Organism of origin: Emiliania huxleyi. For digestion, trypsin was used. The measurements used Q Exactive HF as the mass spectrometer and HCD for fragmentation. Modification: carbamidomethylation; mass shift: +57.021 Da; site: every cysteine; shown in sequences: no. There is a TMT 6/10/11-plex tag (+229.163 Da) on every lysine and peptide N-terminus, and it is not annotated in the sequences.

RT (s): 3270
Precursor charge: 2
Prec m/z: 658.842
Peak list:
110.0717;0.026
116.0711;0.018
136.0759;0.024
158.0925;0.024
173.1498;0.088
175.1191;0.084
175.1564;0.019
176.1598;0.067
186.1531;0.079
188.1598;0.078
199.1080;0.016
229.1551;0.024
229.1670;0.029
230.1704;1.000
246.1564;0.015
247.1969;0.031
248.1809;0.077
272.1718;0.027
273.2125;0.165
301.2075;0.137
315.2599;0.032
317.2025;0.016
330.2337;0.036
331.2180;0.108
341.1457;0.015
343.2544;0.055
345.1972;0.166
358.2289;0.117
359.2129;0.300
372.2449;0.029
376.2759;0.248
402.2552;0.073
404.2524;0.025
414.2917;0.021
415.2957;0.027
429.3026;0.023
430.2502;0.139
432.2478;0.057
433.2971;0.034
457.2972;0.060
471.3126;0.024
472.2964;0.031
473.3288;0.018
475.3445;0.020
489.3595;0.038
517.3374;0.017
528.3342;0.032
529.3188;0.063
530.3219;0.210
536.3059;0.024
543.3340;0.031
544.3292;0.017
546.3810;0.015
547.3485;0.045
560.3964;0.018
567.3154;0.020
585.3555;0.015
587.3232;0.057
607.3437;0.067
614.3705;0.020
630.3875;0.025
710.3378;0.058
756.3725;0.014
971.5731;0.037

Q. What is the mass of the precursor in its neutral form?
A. A neutral mass of 1315.669 Da follows from (m/z − 1.00728) × 2.

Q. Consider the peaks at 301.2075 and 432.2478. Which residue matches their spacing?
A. A difference of 131.0403 is observed; it matches methionine (M), residue mass 131.0405.

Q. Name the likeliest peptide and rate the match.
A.
  AMYDACK, almost certain

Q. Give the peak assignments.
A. {"y1+": 376.2759, "y2+": 536.3059, "y3+": 607.3437, "b1+": 301.2075, "b2+": 432.2478, "b4+": 710.3378, "a1+": 273.2125, "a2+": 404.2524, "a3+": 567.3154, "Y immonium": 136.0759, "intact tag": 230.1704}

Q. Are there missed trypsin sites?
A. Count: 0.